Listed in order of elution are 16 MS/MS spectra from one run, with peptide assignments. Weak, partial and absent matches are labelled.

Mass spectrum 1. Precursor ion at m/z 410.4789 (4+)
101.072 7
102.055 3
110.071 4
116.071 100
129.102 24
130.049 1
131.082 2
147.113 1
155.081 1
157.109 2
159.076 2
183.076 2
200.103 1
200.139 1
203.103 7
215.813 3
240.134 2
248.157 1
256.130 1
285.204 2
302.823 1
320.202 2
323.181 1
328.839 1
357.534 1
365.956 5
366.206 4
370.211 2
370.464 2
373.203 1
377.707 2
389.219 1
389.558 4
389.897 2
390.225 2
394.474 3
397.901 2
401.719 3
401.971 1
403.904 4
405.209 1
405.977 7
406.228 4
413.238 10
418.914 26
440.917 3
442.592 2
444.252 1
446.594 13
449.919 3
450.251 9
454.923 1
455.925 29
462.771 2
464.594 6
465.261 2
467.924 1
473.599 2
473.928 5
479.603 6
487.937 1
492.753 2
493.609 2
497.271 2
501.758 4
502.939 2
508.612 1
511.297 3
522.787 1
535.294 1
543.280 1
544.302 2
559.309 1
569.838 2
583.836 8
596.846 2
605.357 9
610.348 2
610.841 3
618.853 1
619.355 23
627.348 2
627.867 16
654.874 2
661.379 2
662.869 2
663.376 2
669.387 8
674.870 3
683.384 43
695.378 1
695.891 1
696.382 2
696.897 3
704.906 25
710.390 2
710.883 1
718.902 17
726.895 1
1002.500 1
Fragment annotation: y1 (116.071) | y2 (203.103) | b2 (285.204) | b4 (511.297) | b5++ (320.202) | b7++ (462.771) | b9++ (583.836) | b9+++ (389.558) | b10++ (619.355) | b10+++ (413.238) | b11++ (683.384) | b11+++ (455.925) | b12++ (718.902) | b12+++ (479.603) | b13+++ (508.612) | y3-H2O (256.130) | b10-H2O++ (610.348) | b10-NH3++ (610.841) | b11-NH3++ (674.870) | b12-NH3++ (710.390) | prec-H2O++++ (405.977) | prec-NH3++++ (406.228) | internal-AS-CO (131.082) | internal-AS (159.076) | internal-AQ (200.103) | Q immonium (101.072) | E immonium (102.055)
Candidate: RKPEKERIEAQASP (very likely, 95%)
Modifications: none
Molecular formula: C69H119N23O23
Precursor neutral mass: 1637.886 Da

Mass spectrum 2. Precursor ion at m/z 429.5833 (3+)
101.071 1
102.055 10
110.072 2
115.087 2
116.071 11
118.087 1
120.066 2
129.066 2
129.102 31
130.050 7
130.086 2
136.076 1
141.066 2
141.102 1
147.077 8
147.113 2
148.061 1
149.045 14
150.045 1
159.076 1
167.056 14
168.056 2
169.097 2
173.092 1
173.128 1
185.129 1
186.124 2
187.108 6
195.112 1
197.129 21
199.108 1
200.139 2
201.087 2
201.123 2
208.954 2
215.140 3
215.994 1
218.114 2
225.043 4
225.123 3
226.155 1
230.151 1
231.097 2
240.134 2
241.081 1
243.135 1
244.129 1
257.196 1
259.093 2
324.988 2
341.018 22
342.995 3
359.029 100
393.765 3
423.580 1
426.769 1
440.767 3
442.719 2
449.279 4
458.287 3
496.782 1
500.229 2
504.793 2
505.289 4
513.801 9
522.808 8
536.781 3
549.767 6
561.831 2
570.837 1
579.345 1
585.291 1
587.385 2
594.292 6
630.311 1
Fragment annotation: y1 (147.077) | y2 (218.114) | y4++ (230.151) | y5 (587.385) | y7++ (393.765) | y8++ (458.287) | y9++ (522.808) | y10++ (579.345) | b2 (243.135) | b10++ (570.837) | y1-H2O (129.066) | y1-NH3 (130.050) | y2-NH3 (201.087) | y8-H2O++ (449.279) | y9-H2O++ (513.801) | b2-H2O (225.123) | b10-H2O++ (561.831) | a1 (102.055) | a2 (215.140) | prec-H2O+++ (423.580) | Q immonium (101.071)
Candidate: ELEEAKKKLAQ (near certain, 99%)
Modifications: none
Molecular formula: C56H99N15O19
Precursor neutral mass: 1285.728 Da

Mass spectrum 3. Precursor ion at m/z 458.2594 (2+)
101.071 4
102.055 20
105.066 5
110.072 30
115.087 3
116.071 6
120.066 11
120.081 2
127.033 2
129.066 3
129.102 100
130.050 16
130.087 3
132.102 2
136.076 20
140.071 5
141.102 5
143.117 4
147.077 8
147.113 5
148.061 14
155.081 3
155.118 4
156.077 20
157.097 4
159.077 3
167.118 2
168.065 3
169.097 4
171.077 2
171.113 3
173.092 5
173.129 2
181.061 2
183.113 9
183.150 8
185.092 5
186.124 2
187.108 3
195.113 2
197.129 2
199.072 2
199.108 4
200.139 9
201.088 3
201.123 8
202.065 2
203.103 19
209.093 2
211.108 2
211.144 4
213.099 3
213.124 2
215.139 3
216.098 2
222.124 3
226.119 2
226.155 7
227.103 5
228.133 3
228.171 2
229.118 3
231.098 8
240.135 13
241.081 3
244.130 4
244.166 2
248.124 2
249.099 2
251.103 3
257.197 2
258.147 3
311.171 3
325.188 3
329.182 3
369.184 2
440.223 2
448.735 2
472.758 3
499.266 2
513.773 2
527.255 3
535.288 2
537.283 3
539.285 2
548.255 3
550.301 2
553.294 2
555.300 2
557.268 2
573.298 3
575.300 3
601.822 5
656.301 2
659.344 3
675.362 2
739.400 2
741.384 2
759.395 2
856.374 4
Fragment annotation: -
Candidate: no confident match
Precursor neutral mass: 914.504 Da

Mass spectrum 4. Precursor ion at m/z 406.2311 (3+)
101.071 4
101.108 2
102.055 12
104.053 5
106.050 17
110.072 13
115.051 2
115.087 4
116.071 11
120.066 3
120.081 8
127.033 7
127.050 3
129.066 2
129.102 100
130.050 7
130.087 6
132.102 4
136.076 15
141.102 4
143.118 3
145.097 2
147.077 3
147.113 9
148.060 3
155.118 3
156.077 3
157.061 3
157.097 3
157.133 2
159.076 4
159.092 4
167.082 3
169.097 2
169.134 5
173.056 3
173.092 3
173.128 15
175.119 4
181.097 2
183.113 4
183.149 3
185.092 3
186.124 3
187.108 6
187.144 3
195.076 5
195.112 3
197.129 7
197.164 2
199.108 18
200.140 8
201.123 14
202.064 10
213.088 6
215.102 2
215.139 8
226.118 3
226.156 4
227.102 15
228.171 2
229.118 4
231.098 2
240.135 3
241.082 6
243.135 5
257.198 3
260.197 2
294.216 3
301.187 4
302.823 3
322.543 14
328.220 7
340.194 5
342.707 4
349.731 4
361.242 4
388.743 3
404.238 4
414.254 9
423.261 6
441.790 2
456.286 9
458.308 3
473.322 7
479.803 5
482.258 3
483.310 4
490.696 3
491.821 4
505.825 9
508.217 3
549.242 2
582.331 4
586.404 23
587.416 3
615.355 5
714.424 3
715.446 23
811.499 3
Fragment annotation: y1 (132.102) | y2 (260.197) | y5 (587.416) | y5++ (294.216) | y7++ (423.261) | y8++ (479.803) | y6-H2O++ (349.731) | y7-H2O++ (414.254) | b2-H2O (241.082) | a1 (102.055) | a2 (231.098) | K immonium (101.108)
Candidate: EELEEAKKKL (toss-up, 50%); else something unlisted (toss-up, 50%)
Precursor neutral mass: 1215.671 Da

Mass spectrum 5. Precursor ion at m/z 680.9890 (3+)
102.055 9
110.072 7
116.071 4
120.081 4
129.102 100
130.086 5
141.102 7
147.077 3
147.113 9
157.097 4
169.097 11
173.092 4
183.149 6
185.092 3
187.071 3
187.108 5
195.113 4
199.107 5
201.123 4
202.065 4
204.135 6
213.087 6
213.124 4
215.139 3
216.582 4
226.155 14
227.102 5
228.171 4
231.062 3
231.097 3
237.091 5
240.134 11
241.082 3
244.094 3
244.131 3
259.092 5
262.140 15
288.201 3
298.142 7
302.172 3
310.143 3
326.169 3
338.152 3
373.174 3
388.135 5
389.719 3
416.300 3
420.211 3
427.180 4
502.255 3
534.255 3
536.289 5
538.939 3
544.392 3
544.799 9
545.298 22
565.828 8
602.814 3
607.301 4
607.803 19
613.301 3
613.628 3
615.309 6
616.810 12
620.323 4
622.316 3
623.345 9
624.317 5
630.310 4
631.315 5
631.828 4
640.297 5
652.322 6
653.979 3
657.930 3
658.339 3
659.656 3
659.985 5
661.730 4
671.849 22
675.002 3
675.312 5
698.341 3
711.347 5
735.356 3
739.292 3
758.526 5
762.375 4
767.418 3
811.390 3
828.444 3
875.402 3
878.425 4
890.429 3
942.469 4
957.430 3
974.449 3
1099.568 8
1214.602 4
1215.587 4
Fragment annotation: y2 (237.091) | y6 (739.292) | y9++ (534.255) | y11++ (640.297) | b2 (228.171) | b5 (615.309) | b6 (762.375) | b8 (974.449) | y2-CH4SO (173.092) | y8-CH4SO (890.429) | y9-CH4SO++ (502.255) | y11-CH4SO (1215.587) | b6-NH3++ (373.174) | b8-NH3 (957.430) | b12-H2O++ (711.347) | prec-CH4SO+++ (659.656) | prec-NH3+++ (675.312) | E immonium (102.055) | H immonium (110.072) | F immonium (120.081) | prec-CH4SO+++ iso1 (659.985)
Candidate: KVEEEFPDLSKHNNHM[Oxidation]A (very likely, 90%)
Modifications: oxidation on M16
Molecular formula: C87H133N25O30S
Precursor neutral mass: 2039.945 Da

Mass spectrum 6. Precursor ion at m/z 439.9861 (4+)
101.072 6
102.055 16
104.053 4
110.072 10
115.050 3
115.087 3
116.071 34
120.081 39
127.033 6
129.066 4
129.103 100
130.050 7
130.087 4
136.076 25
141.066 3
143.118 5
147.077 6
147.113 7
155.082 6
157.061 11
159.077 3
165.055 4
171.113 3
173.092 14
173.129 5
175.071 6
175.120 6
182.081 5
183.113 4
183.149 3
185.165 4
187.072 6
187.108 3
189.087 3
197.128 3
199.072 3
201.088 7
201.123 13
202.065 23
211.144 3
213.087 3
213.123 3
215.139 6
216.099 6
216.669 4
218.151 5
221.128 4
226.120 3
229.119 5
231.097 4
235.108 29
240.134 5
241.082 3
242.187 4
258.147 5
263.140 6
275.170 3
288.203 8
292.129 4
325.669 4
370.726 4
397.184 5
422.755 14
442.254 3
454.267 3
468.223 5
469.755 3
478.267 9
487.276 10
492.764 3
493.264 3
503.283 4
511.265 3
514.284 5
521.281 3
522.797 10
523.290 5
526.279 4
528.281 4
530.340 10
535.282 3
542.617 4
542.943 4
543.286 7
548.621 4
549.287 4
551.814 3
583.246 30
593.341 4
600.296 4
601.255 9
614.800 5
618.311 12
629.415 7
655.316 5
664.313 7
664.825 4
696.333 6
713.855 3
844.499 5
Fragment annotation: y1 (175.120) | y2 (288.203) | y4 (530.340) | y5 (629.415) | y7 (844.499) | y7++ (422.755) | y8++ (487.276) | y9++ (522.797) | b14+++ (528.281) | y6-NH3++ (370.726) | y8-H2O++ (478.267) | y9-NH3++ (514.284) | b2-NH3 (241.082) | b3-NH3 (397.184) | b4-NH3 (468.223) | b5-NH3 (583.246) | b5-NH3++ (292.129) | b6-NH3 (696.333) | a1 (101.072) | E immonium (102.055)
Candidate: QERADIAESQVNKLR (very likely, 90%)
Modifications: none
Molecular formula: C72H125N25O26
Precursor neutral mass: 1755.915 Da

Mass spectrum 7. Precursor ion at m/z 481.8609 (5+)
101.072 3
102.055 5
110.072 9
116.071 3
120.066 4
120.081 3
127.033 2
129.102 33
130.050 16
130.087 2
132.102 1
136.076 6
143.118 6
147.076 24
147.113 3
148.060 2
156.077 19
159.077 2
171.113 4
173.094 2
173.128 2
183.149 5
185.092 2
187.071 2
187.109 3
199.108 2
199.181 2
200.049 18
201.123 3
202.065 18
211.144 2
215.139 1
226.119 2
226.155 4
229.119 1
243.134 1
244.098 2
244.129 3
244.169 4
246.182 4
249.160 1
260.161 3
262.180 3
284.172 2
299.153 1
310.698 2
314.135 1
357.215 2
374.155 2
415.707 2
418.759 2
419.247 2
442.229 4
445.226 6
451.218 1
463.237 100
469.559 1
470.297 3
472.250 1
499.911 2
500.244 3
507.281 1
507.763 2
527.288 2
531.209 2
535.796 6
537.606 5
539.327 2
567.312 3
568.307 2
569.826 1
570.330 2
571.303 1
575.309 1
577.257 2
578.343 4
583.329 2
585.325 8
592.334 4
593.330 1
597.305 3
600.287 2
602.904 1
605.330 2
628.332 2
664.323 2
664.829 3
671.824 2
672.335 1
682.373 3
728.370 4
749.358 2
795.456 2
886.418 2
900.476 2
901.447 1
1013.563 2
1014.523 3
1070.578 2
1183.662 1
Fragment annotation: y1 (156.077) | y2 (284.172) | y4 (500.244) | y5 (597.305) | y5++ (299.153) | y13++ (749.358) | y13+++ (499.911) | y14+++ (537.606) | b2 (244.129) | b3 (357.215) | b4 (470.297) | b5 (585.325) | b6 (682.373) | b7 (795.456) | b2-H2O (226.119) | b5-H2O (567.312) | H immonium (110.072) | Y immonium (136.076)
Candidate: KDLLDPIISDRHGGYKPTDKH (very likely, 90%)
Modifications: none
Molecular formula: C106H169N31O33
Precursor neutral mass: 2404.268 Da

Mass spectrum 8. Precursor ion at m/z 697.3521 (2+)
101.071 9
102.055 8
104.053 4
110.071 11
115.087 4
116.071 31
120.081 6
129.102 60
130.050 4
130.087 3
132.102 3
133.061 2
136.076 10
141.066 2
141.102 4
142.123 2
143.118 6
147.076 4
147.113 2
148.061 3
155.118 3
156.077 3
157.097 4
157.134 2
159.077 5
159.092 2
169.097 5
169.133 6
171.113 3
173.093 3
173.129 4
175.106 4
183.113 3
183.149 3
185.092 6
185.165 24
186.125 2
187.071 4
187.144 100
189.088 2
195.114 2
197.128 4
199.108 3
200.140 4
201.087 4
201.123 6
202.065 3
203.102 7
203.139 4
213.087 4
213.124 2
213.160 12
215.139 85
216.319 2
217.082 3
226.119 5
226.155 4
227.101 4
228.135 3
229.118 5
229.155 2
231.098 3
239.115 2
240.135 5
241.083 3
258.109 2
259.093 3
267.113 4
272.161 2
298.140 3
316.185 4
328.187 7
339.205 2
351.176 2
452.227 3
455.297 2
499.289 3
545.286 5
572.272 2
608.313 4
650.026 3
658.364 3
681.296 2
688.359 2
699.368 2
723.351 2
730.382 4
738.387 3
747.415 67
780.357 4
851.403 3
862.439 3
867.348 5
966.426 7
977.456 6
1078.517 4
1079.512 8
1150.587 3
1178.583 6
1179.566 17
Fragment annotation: -
Candidate: no confident match
Precursor neutral mass: 1392.690 Da

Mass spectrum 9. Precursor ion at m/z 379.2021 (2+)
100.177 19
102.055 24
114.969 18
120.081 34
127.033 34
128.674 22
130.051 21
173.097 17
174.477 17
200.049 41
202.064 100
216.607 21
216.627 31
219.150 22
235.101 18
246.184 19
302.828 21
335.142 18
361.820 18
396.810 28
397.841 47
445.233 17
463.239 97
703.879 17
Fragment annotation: -
Candidate: unidentified
Precursor neutral mass: 756.390 Da

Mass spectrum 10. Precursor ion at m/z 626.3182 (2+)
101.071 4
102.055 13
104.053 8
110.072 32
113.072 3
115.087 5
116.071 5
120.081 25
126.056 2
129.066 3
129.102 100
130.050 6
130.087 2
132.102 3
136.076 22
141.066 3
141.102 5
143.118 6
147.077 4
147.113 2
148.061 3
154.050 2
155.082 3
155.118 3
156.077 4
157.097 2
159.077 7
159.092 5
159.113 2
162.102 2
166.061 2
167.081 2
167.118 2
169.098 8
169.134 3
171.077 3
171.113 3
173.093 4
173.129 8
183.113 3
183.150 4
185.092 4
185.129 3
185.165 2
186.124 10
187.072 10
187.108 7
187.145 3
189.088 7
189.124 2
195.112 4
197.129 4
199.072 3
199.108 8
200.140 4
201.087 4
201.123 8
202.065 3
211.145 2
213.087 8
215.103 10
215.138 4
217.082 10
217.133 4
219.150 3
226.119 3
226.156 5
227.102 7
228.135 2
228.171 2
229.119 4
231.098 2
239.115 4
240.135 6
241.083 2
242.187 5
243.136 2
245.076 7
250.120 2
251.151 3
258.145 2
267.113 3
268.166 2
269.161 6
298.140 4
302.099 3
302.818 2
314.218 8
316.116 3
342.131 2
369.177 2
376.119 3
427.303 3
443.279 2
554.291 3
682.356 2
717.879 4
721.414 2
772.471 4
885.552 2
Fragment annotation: -
Candidate: no peptide assigned
Precursor neutral mass: 1250.622 Da

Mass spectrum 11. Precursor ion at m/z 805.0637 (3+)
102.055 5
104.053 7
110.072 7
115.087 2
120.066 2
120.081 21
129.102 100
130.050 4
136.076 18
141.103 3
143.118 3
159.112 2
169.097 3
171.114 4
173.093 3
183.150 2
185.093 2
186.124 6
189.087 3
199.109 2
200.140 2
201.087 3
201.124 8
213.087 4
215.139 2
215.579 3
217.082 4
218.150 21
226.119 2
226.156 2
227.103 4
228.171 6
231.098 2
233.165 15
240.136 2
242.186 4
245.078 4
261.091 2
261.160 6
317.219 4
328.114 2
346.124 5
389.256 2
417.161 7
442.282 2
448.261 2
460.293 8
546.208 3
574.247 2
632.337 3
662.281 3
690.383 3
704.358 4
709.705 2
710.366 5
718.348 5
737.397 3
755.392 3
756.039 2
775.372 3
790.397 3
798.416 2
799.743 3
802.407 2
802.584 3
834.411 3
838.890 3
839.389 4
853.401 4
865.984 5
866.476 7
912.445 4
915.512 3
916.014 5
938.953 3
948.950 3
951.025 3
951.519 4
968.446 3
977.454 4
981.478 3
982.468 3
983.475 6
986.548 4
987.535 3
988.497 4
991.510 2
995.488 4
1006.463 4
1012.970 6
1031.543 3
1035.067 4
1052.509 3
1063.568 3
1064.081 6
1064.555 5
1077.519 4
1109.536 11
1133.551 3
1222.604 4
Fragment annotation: y2 (218.150) | y3 (317.219) | y3++ (159.112) | y4 (448.261) | y7 (737.397) | y9 (981.478) | y10 (1052.509) | y11 (1109.536) | y12 (1222.604) | y14++ (704.358) | y16++ (790.397) | y19++ (948.950) | y20++ (977.454) | y21++ (1012.970) | y22+++ (718.348) | y23++ (1133.551) | y23+++ (756.039) | b2 (261.160) | b3 (389.256) | b4 (460.293) | b6 (632.337) | b8 (834.411) | b10 (1006.463) | b17++ (838.890) | b20++ (983.475) | y2-H2O (200.140) | y2-NH3 (201.124) | y17-NH3++ (839.389) | y20-H2O++ (968.446) | b3-H2O++ (186.124) | b4-H2O (442.282) | b19-H2O++ (938.953) | a2 (233.165) | E immonium (102.055) | M immonium (104.053) | F immonium (120.081)
Candidate: FLKAGDSDGDGKIGADEFAAMVKA (near certain, 99%)
Modifications: none
Molecular formula: C105H165N27O36S
Precursor neutral mass: 2412.169 Da

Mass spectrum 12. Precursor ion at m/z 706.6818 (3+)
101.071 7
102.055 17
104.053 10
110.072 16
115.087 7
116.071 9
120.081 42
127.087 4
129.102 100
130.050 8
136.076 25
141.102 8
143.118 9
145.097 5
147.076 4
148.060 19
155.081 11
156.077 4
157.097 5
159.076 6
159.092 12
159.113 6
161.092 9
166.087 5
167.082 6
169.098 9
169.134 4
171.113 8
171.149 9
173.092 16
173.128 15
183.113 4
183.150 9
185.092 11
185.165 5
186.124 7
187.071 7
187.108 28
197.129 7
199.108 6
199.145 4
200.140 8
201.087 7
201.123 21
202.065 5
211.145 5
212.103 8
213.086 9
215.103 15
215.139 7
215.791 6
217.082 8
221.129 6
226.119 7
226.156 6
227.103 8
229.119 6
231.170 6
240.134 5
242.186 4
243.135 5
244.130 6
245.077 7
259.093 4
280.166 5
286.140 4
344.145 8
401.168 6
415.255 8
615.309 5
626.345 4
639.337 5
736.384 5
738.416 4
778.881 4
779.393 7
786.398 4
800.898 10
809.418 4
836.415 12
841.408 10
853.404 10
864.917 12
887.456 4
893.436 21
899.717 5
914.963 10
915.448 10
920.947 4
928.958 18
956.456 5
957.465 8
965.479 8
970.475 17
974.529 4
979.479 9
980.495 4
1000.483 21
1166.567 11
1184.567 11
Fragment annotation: y2 (161.092) | b5 (615.309) | b12++ (736.384) | b13++ (800.898) | b14++ (836.415) | b15++ (864.917) | b16++ (893.436) | b17++ (928.958) | b18++ (979.479) | y3-H2O (244.130) | b18-H2O++ (970.475) | E immonium (102.055)
Candidate: SRELEEISERLEEAGGATAA (very likely, 90%)
Modifications: none
Molecular formula: C86H144N26O36
Precursor neutral mass: 2117.024 Da

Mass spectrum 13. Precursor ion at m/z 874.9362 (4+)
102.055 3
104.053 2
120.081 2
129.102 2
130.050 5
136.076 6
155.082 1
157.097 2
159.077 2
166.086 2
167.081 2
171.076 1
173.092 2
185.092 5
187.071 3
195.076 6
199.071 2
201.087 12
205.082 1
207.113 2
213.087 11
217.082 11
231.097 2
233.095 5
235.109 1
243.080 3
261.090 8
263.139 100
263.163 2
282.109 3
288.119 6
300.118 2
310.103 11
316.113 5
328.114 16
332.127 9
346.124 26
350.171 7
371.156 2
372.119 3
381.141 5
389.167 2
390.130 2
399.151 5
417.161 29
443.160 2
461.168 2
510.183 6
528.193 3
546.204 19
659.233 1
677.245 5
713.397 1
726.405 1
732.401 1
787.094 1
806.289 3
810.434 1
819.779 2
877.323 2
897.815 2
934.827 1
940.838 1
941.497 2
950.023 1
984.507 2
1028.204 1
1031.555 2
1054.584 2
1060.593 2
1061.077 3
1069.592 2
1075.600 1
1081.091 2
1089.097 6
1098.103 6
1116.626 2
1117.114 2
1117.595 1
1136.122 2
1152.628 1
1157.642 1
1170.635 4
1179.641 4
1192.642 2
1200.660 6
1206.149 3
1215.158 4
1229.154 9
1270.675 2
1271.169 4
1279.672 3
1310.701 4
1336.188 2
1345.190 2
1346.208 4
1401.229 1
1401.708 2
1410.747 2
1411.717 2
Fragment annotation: -
Candidate: no confident match
Precursor neutral mass: 3495.716 Da

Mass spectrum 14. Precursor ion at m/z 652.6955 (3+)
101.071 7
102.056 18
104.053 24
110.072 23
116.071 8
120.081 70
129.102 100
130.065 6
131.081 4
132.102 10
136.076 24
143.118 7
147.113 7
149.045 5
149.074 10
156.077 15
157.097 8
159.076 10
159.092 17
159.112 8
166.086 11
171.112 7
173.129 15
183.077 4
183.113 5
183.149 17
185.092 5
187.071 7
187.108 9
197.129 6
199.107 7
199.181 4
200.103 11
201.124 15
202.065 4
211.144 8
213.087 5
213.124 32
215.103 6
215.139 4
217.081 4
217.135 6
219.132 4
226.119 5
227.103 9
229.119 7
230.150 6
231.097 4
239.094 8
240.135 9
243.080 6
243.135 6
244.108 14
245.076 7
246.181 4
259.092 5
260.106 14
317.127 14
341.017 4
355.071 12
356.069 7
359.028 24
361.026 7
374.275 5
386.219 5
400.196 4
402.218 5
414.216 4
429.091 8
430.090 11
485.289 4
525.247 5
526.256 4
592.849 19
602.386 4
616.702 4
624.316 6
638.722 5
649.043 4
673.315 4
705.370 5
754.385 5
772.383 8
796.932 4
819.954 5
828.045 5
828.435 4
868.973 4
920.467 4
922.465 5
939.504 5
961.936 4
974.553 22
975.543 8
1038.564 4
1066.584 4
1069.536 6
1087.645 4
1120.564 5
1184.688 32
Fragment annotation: -
Candidate: unknown
Precursor neutral mass: 1955.065 Da

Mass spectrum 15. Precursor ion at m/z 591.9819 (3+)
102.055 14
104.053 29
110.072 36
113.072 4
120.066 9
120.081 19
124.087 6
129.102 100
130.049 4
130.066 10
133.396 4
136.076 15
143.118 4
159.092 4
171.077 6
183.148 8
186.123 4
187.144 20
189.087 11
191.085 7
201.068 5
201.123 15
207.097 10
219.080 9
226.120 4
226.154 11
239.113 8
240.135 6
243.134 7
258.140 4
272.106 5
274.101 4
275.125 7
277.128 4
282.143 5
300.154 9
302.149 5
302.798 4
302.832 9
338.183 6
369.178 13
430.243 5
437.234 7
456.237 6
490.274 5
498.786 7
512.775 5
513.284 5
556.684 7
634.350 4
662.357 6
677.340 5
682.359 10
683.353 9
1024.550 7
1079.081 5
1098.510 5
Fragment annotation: y1 (120.066) | y2 (207.097) | b8++ (456.237) | b9 (1024.550) | b9++ (512.775) | b12++ (662.357) | y1-H2O (102.055) | y2-H2O (189.087) | internal-IEG-H2O (282.143) | internal-IEG (300.154) | internal-GLM (302.149) | M immonium (104.053) | H immonium (110.072) | F immonium (120.081)
Candidate: KVIHDNFGIIEGLMST (very likely, 90%)
Modifications: none
Molecular formula: C79H128N20O24S
Precursor neutral mass: 1772.924 Da

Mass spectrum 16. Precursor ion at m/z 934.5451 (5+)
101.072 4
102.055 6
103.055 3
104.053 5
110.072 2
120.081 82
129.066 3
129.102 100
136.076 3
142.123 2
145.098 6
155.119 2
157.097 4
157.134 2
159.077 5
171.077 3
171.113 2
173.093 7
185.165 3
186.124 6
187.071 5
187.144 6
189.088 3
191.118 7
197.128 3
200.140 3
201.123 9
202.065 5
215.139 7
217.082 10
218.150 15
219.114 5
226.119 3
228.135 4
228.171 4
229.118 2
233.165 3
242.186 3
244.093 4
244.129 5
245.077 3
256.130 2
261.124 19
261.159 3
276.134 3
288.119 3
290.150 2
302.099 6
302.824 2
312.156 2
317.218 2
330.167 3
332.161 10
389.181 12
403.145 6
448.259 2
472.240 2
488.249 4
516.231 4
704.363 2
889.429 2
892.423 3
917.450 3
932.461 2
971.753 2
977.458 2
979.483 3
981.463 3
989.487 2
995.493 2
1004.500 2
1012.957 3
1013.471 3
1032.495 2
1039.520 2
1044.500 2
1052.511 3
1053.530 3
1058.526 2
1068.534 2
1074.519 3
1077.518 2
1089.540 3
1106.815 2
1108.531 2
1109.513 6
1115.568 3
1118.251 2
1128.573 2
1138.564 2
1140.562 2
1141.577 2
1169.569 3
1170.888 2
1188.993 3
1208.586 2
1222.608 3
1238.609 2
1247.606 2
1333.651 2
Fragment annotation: -
Candidate: none found
Precursor neutral mass: 4667.689 Da

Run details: The origin of the sample is Siniperca chuatsi. The study profiles the peptidome of Chouguiyu, a traditional fermented mandarin fish, after 0, 4 and 8 days of fermentation, with three samples per time point. It aims to identify ACE inhibitory peptides, their precursor proteins, and the microbes whose proteases may form them. The sample: material: fermented fish (Chouguiyu); treatment: spontaneous fermentation; time: 8 days fermentation; extract: peptide extract (0.01 M HCl, ethanol deproteinised). The peptides went into the measurement without being digested by a protease. MS/MS on Q Exactive HF, fragmentation by HCD.